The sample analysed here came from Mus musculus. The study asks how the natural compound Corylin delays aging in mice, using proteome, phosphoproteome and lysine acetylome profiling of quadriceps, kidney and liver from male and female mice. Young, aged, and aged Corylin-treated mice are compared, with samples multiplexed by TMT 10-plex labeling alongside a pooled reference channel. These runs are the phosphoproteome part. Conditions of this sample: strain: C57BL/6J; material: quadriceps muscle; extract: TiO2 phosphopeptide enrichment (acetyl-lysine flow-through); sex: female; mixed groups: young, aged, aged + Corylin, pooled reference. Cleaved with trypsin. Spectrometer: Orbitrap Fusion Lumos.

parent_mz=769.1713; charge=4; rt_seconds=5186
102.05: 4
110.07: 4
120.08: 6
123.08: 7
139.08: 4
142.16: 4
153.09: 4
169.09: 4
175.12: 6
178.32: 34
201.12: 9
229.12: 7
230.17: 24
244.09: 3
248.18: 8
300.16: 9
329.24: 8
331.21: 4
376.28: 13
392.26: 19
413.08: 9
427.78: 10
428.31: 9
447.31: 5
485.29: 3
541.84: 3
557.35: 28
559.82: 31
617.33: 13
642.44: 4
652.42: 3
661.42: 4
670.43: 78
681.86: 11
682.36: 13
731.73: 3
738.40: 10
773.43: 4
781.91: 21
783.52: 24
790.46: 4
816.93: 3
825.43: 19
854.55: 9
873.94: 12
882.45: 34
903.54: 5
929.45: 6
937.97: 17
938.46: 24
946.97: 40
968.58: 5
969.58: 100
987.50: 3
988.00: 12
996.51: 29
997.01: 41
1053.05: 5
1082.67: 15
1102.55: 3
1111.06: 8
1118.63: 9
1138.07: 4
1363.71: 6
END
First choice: (tmt)-VVELLADIVQ(deam)NSSLEDSQIEK(tmt)ER
Est. probability: 85%
Competing matches: (tmt)-VVELLADIVQN(deam)SSLEDSQIEK(tmt)ER, probability 10%
Too few site-determining ions to place the modification firmly.
PTMs: a TMT 6/10/11-plex tag on the N-terminus, deamidation on Q10 and a TMT 6/10/11-plex tag on K21 | Molecular formula: C127[13C]8H227N31[15N]2O47 | Precursor mass error: -1.1 ppm | Matched intensity: 80% | Cleavages seen: 20 of 22 | Protein match: Cytochrome b-c1 complex subunit 1, mitochondrial (Uqcrc1, Q9CZ13) | Position in protein: 143-165 | Species: Mus musculus | Order not shown by the fragments: S17-Q18, K21-E22
Annotated peaks, assuming the first:
969.58  b7
670.43  b4
997.01  y15^2 isotope
946.97  y14^2
882.45  y13^2
559.82  y7^2
996.51  y15^2
557.35  b3
783.52  b5
938.46  y14-NH3^2
230.17  whole tag
781.91  y11^2
825.43  y12^2
937.97  y14-H2O^2
1082.67  b8
682.36  y9^2 isotope
617.33  y8^2
988.00  y15-NH3^2
873.94  y13-NH3^2
681.86  y9^2
738.40  y10^2
854.55  b6
300.16  internal LAD
1118.63  y7
428.31  b2
201.12  internal SL
329.24  b1
229.12  internal VE
175.12  y1
1053.05  y16^2
903.54  y5
331.21  y3^2
661.42  y3
102.05  imm E
790.46  y4
642.44  a4
773.43  y4-NH3
987.50  y15-H2O^2
244.09  internal Q(deam)N
652.42  b4-H2O